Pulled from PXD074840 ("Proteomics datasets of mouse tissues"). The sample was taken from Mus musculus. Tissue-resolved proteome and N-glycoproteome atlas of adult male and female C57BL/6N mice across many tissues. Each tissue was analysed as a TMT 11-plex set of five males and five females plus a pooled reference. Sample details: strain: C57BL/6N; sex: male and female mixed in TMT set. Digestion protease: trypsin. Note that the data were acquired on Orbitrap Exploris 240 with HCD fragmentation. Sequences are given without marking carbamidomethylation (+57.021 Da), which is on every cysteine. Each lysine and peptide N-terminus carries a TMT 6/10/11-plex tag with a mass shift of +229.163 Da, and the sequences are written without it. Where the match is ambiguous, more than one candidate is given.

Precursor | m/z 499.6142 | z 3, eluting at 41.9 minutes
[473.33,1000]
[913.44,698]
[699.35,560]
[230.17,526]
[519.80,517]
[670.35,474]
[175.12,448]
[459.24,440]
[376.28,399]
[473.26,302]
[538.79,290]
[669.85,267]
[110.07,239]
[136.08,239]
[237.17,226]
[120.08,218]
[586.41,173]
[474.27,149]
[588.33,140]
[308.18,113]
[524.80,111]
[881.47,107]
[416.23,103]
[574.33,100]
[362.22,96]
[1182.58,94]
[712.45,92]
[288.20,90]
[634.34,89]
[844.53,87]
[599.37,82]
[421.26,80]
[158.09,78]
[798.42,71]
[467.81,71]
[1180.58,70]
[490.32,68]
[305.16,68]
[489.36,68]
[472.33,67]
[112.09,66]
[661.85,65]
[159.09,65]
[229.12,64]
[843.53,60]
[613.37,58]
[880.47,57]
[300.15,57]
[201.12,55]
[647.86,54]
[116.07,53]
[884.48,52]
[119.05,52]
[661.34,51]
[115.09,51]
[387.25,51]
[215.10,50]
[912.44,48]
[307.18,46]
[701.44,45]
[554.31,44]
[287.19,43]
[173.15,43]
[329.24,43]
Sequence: GGN[Deamidated]MKEVFR
Estimated confidence: 99%
Modifications: deamidation on N3
Molecular formula: C60[13C]8H111N15[15N]2O18S
Share of listed intensity explained: 30%
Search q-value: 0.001
From protein: Creatine kinase M-type (Ckm, P07310)
Location: 243-251
Protein's organism: Mus musculus
Order not shown by the fragments: G2-N3, M4-K5
Explained peaks:
112.09 immonium R-NH3
120.08 immonium F
158.09 y1-NH3
175.12 y1
230.17 cleaved tag
287.19 b1
305.16 y2-NH3
421.26 y3
459.24 b3
474.27 b5 2+
519.80 y6 2+
538.79 b6 2+
588.33 b7 2+